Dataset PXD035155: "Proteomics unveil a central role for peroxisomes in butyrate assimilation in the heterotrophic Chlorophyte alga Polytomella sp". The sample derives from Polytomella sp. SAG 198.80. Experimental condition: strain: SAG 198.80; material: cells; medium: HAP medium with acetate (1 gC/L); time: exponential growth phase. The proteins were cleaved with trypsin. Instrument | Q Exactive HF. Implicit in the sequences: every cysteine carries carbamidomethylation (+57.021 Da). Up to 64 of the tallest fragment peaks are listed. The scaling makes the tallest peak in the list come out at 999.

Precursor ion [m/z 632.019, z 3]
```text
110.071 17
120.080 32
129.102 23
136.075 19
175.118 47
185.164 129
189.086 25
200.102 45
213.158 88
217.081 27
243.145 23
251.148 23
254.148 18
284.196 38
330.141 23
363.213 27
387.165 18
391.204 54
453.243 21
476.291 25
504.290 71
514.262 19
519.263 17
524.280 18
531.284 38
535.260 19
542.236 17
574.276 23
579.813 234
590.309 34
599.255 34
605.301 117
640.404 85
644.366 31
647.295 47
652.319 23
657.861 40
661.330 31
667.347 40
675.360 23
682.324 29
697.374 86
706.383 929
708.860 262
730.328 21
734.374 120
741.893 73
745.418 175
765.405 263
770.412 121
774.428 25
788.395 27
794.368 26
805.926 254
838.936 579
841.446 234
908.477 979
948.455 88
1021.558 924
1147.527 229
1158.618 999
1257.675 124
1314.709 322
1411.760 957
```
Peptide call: VLAAGAPGVHLYTLNLER
Reliability: high, 99%
Other contenders: none found
Elemental formula: C86H140N24O24
Intensity explained: 75%
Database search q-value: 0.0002
Protein match: MTHFR SAM-binding regulatory domain-containing protein (PPAR00522_LOCUS14581, A0A7S0YJX9)
Precursor neutral mass: 1893.035 Da
Fragment annotation: imm H at 110.071, imm Y at 136.075, y_1 at 175.118, a_2 at 185.164, AAG internal at 200.102, b_2 at 213.158, HL internal at 251.148, PGV internal at 254.148, b_3 at 284.196, PGVH internal at 391.204, PGVHL internal at 504.290, y_4-NH3 at 514.262, y_4 at 531.284, y_9(2+) at 579.813, y_5 at 644.366, y_11(2+) at 657.861, PGVHLY internal at 667.347, y_12-H2O(2+) at 697.374, y_12(2+) at 706.383, y_13(2+) at 741.893, y_6 at 745.418, y_14(2+) at 770.412, y_15(2+) at 805.926, y_16(2+) at 841.446, y_7 at 908.477, y_8 at 1021.558, y_9 at 1158.618, y_10 at 1257.675, y_11 at 1314.709, y_12 at 1411.760